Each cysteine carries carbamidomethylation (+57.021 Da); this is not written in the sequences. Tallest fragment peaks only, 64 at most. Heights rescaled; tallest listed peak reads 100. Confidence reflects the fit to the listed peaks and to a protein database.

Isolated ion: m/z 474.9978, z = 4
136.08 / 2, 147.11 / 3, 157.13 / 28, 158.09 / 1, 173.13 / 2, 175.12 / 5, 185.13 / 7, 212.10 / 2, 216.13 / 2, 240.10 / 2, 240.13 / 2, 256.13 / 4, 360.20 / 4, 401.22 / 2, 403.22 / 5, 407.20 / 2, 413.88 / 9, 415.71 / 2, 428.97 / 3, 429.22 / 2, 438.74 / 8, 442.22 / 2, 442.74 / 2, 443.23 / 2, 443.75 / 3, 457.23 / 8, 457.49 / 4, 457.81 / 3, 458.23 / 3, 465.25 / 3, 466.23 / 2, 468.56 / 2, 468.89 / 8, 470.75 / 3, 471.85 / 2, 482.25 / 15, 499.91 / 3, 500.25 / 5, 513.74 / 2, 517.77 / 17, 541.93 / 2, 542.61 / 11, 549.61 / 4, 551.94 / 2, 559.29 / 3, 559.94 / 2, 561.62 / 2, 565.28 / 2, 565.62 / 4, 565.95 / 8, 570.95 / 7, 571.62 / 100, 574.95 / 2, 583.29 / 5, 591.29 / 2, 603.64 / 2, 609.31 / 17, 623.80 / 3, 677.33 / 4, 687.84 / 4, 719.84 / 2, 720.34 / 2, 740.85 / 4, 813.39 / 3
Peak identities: 571.62 is y15^3, 157.13 is a2, 609.31 is y16^3, 542.61 is y14^3, 413.88 is y11^3, 457.23 is y16^4, 185.13 is b2, 175.12 is y1, 500.25 is y13^3 isotope, 740.85 is y13-17^2, 457.49 is y16^4 isotope, 360.20 is y3, 813.39 is y8, 470.75 is p-17^4, 428.97 is y15^4, 499.91 is y13^3, 407.20 is y8^2, 216.13 is internal-SK, 429.22 is y15^4 isotope, 158.09 is y1-17
Best candidate: ALSKEENRRPPSGDNAR
ID confidence: firm
PTMs: none
Calculated monoisotopic mass: 1895.9562 Da
Matched intensity: 57%
Bonds covered: 8 of 16
Protein match: Elongin-A (ELOA, Q14241)
Location: 274-290
Organism: Homo sapiens
Precursor neutral mass: 1895.962 Da

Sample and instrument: Sample source (organism): Homo sapiens. The sample: strain: HEK293T; material: cells. The peptides result from digestion with trypsin. Fragmented using HCD.